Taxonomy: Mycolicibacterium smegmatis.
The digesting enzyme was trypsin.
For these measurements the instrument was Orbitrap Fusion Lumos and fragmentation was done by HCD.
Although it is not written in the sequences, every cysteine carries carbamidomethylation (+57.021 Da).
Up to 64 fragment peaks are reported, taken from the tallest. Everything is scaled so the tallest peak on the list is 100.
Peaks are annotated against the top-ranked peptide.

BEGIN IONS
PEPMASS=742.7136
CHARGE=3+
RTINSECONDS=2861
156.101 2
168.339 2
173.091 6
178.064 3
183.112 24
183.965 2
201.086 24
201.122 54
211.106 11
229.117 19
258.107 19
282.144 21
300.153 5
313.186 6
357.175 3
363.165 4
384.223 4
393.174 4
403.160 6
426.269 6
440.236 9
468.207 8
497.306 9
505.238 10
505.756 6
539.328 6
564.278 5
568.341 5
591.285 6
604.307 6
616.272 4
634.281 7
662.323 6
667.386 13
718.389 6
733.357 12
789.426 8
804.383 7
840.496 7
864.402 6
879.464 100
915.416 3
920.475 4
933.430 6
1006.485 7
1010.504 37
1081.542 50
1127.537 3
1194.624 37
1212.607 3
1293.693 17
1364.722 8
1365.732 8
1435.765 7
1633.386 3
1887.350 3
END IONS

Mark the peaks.
539.328 is y5 | 667.386 is y6 +Q | 879.464 is y8 +PD | 440.236 is y8++ | 1010.504 is y9 +M | 505.756 is y9++ | 1081.542 is y10 +A | 1194.624 is y11 +L | 1293.693 is y12 +V | 1364.722 is y13 +A | 1435.765 is y14 +A | 718.389 is y14++ | 789.426 is y16++ +AA | 229.117 is b2 +EV | 300.153 is b3 +A | 933.430 is b10 | 211.106 is b2-H2O | 282.144 is b3-H2O | 468.207 is b5-H2O | 915.416 is b10-H2O | 201.122 is a2 | 173.091 is AE-CO internal | 201.086 is AE internal | 258.107 is AEG internal | 313.186 is AAAV internal | 357.175 is VAEG internal | 363.165 is GYAA internal | 591.285 is PDQHL internal | 662.323 is PDQHLA internal | 1365.732 is y13 isotope

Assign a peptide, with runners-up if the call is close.
  EVAEGYAAAAVLAMPDQHLAAK 99%

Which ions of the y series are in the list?
y5, y6, y8, y9, y10, y11, y12, y13, y14 and y16.

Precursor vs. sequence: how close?
With a calculated m/z of 742.7123, the error comes to +1.8 ppm.

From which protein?
Glycerol-3-phosphate dehydrogenase [NAD(P)+] (gpsA, A0QRJ6), residues 146 to 167.

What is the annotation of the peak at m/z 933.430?
What appears at m/z 933.430 is b10, namely the first 10 residues (EVAEGYAAAA), charge 1+.